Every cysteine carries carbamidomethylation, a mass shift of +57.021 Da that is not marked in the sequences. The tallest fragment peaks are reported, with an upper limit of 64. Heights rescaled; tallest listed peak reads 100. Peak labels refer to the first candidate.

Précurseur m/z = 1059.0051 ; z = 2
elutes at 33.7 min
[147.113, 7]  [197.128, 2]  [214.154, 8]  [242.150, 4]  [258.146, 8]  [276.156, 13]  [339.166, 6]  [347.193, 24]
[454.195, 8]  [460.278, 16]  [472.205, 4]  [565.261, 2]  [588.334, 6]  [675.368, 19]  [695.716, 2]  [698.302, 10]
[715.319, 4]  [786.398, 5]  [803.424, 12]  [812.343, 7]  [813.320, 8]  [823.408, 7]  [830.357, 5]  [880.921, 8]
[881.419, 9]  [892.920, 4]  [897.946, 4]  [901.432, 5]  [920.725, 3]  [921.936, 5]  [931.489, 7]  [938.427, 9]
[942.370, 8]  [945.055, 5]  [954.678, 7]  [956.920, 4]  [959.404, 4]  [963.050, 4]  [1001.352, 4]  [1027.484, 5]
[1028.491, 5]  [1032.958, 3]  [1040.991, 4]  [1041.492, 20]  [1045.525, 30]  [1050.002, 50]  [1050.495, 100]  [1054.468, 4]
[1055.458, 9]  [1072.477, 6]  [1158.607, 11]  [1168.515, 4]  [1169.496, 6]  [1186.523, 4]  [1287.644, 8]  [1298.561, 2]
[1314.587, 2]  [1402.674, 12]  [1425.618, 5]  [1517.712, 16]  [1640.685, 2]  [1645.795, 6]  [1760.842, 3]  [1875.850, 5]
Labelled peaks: 147.113 y1; 276.156 y2; 347.193 y3; 460.278 y4; 588.334 y5; 675.368 y6; 803.424 y7; 931.489 y8; 1045.525 y9; 1158.607 y10; 1287.644 y11; 1402.674 y12; 1517.712 y13; 1645.795 y14; 823.408 y14^2; 1760.842 y15; 880.921 y15^2; 1875.850 y16; 938.427 y16^2; 242.150 b2; 472.205 b4; 715.319 b6; 830.357 b7; 959.404 b8; 1072.477 b9; 1186.523 b10; 1314.587 b11; 258.146 y2-18; 786.398 y7-17; 1028.491 y9-17; 339.166 b3-18; 454.195 b4-18; 698.302 b6-17; 812.343 b7-18; 813.320 b7-17; 942.370 b8-17; 1054.468 b9-18; 1055.458 b9-17; 1168.515 b10-18; 1169.496 b10-17; 1425.618 b12-17; 1640.685 b14-17; 214.154 a2; 1050.002 prec-18^2; 1050.495 prec-17^2; 881.419 y15^2+i
Putative IDs:
- QLDDKDDEINQQSQLAEK | 0.99
Theoretical neutral mass: 2115.9920 Da; Precursor mass error: +1.7 ppm; Explained intensity: 86%

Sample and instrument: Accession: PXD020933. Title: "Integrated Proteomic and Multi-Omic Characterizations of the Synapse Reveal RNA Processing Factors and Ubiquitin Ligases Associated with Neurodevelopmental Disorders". Species listed for the study: Homo sapiens and Mus musculus. Sample conditions: strain: hiPSC-derived induced neurons; material: induced neurons; time: 3 weeks; extract: postsynaptic density fraction. Proteolytic enzyme: trypsin. The mass spectrometer used was Q Exactive, with HCD as the fragmentation method.